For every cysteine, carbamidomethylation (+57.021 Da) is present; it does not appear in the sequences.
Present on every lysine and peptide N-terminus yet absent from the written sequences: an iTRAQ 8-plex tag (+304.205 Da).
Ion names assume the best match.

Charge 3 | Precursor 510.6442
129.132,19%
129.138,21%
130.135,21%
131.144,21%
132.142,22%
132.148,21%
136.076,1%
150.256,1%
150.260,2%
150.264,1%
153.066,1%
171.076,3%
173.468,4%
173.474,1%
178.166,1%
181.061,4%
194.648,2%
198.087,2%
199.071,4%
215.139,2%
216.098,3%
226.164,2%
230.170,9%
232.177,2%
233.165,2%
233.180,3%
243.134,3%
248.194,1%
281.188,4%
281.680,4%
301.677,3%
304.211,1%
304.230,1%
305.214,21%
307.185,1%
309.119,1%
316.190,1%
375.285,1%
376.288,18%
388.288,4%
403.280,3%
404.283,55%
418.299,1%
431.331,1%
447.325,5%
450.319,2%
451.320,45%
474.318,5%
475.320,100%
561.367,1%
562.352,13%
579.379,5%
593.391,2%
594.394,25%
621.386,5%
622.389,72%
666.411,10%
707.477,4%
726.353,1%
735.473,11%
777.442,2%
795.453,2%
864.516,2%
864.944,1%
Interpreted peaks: 451.320: y_1 | 226.164: y_1²⁺ | 579.379: y_2 | 666.411: y_3 | 795.453: y_4 | 404.283: b_1 | 475.320: b_2 | 622.389: b_3 | 735.473: b_4 | 864.516: b_5 | 561.367: y_2-H2O | 562.352: y_2-NH3 | 281.680: y_2-NH3²⁺ | 777.442: y_4-H2O | 376.288: a_1 | 447.325: a_2 | 594.394: a_3 | 707.477: a_4 | 198.087: internal SQ-H2O | 215.139: internal LE-CO | 216.098: internal SQ | 243.134: internal LE | 305.214: whole tag
Best candidate: VAFLESQK
Posterior probability: 0.99
Alternatives: none
Share of listed intensity explained: 66%
From protein: NADPH--cytochrome P450 reductase (NCP1, P16603)
Observed mass: 1528.911 Da

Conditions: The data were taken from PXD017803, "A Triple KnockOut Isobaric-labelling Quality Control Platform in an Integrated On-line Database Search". Sample origin: Saccharomyces cerevisiae. The study presents a quality control platform for isobaric-tag (TMTpro) quantification built on a Triple Knock-Out yeast digest standard, in which knockout channels reveal ratio compression from ion interference. Labelled standard digests are acquired with different acquisition methods to compare interference and instrument performance. Proteins were digested with trypsin. Which fragmentation method? HCD.